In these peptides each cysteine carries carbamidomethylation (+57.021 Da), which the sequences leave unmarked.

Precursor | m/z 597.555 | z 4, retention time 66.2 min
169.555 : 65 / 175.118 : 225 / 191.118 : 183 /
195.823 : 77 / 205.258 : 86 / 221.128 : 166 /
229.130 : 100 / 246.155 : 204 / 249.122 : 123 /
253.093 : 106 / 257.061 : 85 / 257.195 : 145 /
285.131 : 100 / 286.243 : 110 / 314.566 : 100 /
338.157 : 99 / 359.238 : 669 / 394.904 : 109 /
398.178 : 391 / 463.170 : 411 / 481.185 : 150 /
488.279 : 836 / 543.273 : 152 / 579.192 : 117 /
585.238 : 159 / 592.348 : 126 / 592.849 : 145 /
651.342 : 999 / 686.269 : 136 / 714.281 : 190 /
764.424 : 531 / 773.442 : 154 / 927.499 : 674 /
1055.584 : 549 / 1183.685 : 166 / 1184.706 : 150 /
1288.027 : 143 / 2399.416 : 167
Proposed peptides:
  AFHDNEETFLKKYLYEIAR (confidence 0.99)
Modifications: none | Calculated mass: 2386.1957 Da | Backbone bonds with an ion: 10 of 18 | Precursor neutral mass: 2386.191 Da
Peak assignments: 175.118 is y1+ +R; 246.155 is y2+ +A; 359.238 is y3+ +I; 488.279 is y4+ +E; 651.342 is y5+ +Y; 764.424 is y6+ +L; 1055.584 is y8+ +KY; 1183.685 is y9+ +K; 592.348 is y9++; 585.238 is b5+; 714.281 is b6+ +E; 229.130 is y2-NH3+; 338.157 is b3-H2O+; 191.118 is a2+; 221.128 is internal TF-CO; 249.122 is internal TF; 253.093 is internal HD; 257.195 is internal KK; 285.131 is internal FH; 592.849 is y9++ 13C

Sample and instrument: The specimen is from Homo sapiens. Sample conditions: material: urine; method: MStern blot, Q Exactive, 75 min gradient, DDA. Spectra were acquired by HCD fragmentation.